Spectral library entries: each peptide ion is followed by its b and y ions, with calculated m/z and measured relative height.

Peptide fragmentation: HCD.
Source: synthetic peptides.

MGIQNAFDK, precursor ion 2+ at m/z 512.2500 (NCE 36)
147.113 41 y1
189.069 73 b2
262.140 69 y2
302.153 19 b3
409.208 68 y3
418.219 2 y7++
430.212 4 b4
480.245 54 y4
544.255 1 b5
594.288 73 y5
615.292 4 b6
722.347 66 y6
835.431 20 y7
892.452 100 y8

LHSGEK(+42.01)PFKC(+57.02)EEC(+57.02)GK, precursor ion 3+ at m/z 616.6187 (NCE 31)
147.113 7 y1
204.134 5 y2
251.150 50 b2
338.182 3 b3
364.165 11 y3
493.208 3 y4
577.752 11 y9++
622.250 3 y5
662.805 13 y10++
694.352 8 b6
727.326 3 y11++
742.846 2 b12++
755.837 13 y12++
782.281 16 y6
799.353 100 y13++
867.882 3 y14++
910.376 10 y7
1057.444 3 y8
1154.497 29 y9

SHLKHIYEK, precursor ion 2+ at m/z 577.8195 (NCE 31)
147.113 28 y1
225.098 100 b2
276.155 19 y2
338.182 40 b3
409.232 1 y6++
439.219 26 y3
440.245 5 b7++
466.277 9 b4
504.767 19 b8++
534.303 22 y8++
552.303 16 y4
603.336 5 b5
689.362 34 y5
716.420 20 b6
817.457 38 y6
879.484 16 b7
930.541 60 y7
1008.526 14 b8

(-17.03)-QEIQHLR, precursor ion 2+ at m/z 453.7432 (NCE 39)
175.119 90 y1
241.082 15 b2
277.164 2 y4++
288.203 68 y2
333.706 3 y5++
354.166 8 b3
425.262 100 y3
553.320 75 y4
619.283 3 b5
666.405 16 y5